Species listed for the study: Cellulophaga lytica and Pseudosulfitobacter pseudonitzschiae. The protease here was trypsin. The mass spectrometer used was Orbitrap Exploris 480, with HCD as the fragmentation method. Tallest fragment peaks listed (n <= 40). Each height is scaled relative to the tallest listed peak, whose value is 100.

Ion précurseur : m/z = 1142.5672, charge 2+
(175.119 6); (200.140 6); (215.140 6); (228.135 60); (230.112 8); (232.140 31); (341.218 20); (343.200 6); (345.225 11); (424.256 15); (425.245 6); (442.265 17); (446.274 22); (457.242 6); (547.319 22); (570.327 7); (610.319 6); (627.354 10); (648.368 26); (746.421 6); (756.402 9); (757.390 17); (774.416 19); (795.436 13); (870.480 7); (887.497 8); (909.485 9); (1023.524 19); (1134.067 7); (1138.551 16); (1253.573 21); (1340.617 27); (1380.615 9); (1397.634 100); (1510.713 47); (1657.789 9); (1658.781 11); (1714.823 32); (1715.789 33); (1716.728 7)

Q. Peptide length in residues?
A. 21 residues long.

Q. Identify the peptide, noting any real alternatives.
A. LNITQGFLGSDDNNFTTTLGR
Certainty: 99%
Could also be: none close

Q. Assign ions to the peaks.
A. 175.119: y1; 232.140: y2; 345.225: y3; 446.274: y4; 547.319: y5; 648.368: y6; 795.436: y7; 909.485: y8; 1023.524: y9; 1138.551: y10; 1253.573: y11; 1340.617: y12; 1397.634: y13; 1510.713: y14; 1657.789: y15; 1714.823: y16; 228.135: b2; 341.218: b3; 442.265: b4; 570.327: b5; 627.354: b6; 774.416: b7; 887.497: b8; 1380.615: y13-NH3; 424.256: b4-H2O; 425.245: b4-NH3; 610.319: b6-NH3; 756.402: b7-H2O; 757.390: b7-NH3; 870.480: b8-NH3; 200.140: a2; 746.421: a7; 1134.067: prec-NH3(2+); 215.140: int IT; 230.112: int TQ; 343.200: int ITQ; 457.242: int NITQ; 1658.781: y15 13C

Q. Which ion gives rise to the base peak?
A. You are looking at y13 at m/z 1397.634, which corresponds to the last 13 residues (GSDDNNFTTTLGR), charge 1+.